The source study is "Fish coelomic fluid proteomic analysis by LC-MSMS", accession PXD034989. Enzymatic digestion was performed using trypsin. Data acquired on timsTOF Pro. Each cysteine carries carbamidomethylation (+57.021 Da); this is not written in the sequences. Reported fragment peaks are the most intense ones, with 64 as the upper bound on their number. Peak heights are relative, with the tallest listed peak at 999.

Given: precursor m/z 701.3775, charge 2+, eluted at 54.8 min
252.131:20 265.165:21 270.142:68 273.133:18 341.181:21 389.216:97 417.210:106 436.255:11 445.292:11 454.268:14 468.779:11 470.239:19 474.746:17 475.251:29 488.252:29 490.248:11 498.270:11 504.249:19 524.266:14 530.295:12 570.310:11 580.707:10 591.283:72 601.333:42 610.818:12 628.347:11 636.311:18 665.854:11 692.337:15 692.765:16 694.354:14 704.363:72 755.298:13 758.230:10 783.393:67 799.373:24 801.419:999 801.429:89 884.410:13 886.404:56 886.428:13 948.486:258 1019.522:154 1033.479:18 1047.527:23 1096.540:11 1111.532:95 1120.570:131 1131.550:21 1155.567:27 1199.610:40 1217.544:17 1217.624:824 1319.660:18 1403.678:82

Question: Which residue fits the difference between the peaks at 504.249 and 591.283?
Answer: It works out to 87.034, which fits serine (S) (residue mass 87.032).

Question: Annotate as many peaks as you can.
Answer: 504.249 [y4]; 591.283 [y5 +S]; 704.363 [y6 +L]; 801.419 [y7 +P]; 948.486 [y8 +F]; 474.746 [y8^2]; 1019.522 [y9 +A]; 1120.570 [y10 +T]; 1217.624 [y11 +P]; 665.854 [y12^2 +I]; 454.268 [b5]; 601.333 [b6 +F]; 1199.610 [y11-18]; 436.255 [b5-18]; 252.131 [PTA-18 internal]; 270.142 [PTA internal]; 417.210 [PTAF internal]

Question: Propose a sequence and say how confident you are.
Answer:
1. AIPTAFPLSSQNR [near certain]

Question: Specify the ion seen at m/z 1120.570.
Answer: The signal at m/z 1120.570 is annotated y10: the last 10 residues (TAFPLSSQNR), charge 1+.